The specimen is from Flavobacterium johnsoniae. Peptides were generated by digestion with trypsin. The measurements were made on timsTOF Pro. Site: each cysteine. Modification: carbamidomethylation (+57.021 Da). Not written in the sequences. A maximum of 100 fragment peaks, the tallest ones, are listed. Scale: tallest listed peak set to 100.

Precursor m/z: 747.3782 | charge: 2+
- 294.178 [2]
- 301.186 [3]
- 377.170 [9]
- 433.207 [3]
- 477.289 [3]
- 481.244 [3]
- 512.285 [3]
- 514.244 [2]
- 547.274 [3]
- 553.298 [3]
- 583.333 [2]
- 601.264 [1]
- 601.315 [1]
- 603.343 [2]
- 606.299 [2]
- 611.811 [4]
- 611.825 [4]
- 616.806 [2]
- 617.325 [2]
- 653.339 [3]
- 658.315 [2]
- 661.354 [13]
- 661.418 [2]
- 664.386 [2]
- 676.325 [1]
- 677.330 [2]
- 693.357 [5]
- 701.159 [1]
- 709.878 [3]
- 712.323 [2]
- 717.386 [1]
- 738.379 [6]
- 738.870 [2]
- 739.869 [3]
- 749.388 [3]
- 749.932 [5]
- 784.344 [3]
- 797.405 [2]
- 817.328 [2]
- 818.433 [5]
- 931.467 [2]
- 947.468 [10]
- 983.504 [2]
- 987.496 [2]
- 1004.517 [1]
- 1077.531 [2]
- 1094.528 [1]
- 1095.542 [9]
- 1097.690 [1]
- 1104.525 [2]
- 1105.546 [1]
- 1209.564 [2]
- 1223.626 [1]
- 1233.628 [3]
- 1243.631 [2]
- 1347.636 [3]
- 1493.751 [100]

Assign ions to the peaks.
y3 at 377.170, y5 at 603.343, y6 at 717.386, y7 at 818.433, y8 at 947.468, y9 at 1094.528, y10^2 at 611.825, y11^2 at 661.354, b6 at 676.325, b9 at 1004.517, b11^2 at 616.806, b12 at 1347.636, y9-17 at 1077.531, b6-18 at 658.315, b9-17 at 987.496, parent-18^2 at 738.379, parent-17^2 at 738.870, parent at 1493.751

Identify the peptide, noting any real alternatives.
GDVKFETNLLDDK (prob. 0.99)

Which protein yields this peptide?
Glutamate--tRNA ligase (gltX, A5FL73), residues 180 to 192.

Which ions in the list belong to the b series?
b6, b9, b11 and b12.

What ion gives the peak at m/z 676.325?
The ion observed at m/z 676.325 is b6. It represents the first 6 residues (GDVKFE), charge 1+.